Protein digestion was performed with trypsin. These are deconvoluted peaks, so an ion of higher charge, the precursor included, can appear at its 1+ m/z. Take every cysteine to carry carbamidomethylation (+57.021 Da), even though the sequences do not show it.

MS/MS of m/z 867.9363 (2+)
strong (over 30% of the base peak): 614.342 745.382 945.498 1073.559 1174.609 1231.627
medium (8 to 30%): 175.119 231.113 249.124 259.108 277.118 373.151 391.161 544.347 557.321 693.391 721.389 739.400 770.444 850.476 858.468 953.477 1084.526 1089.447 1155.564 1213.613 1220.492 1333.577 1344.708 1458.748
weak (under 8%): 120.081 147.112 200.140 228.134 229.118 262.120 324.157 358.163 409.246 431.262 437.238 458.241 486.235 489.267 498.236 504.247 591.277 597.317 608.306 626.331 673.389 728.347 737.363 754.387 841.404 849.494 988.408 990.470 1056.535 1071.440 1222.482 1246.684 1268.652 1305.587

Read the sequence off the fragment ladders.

Neutral mass 1733.858 Da (precursor m/z 867.9363, 2+).

y series, C-terminal residue first, counted from water plus a proton (19.018):
y1 175.119: +156.101 = R
y 557.321: +382.202 = an unresolved gap
y 614.342: +57.021 = G
y 745.382: +131.040 = M
y 858.468: +113.086 = L/I
y 945.498: +87.030 = S
y 1073.559: +128.061 = Q
y 1174.609: +101.050 = T
y 1231.627: +57.018 = G
y 1344.708: +113.081 = L/I
y 1458.748: +114.040 = N
MH+ - last y ion: 276.12 = a gap (could be E + F, in either order)

b series, reading in from the N-terminus, initial value a proton (1.007):
b2 277.118: +276.111 = a gap (could be E + F, in either order)
b3 391.161: +114.043 = N
b4 504.247: +113.086 = L/I

That gives <276.111>NLGTQSLMG<382.202>R; these steps do not settle the rest. L is written for L/I.

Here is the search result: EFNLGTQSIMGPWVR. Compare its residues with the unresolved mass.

276.111 = EF (calculated 276.111)
382.202 = PWV (calculated 382.200)
Whole peptide: calculated 1733.856 Da, measured 1733.858.

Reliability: 99%
Matched peaks: 175.119 y(1), 557.321 y(4), 614.342 y(5), 745.382 y(6), 858.468 y(7), 945.498 y(8), 1073.559 y(9), 1174.609 y(10), 1231.627 y(11), 1344.708 y(12), 1458.748 y(13), 277.118 b(2), 391.161 b(3), 504.247 b(4), 597.317 y(5)-NH3, 1056.535 y(9)-NH3, 1213.613 y(11)-H2O, 259.108 b(2)-H2O, 373.151 b(3)-H2O, 486.235 b(4)-H2O, 249.124 a(2), 200.140 NL-CO internal, 228.134 NL internal, 262.120 FN internal, 120.081 imm. F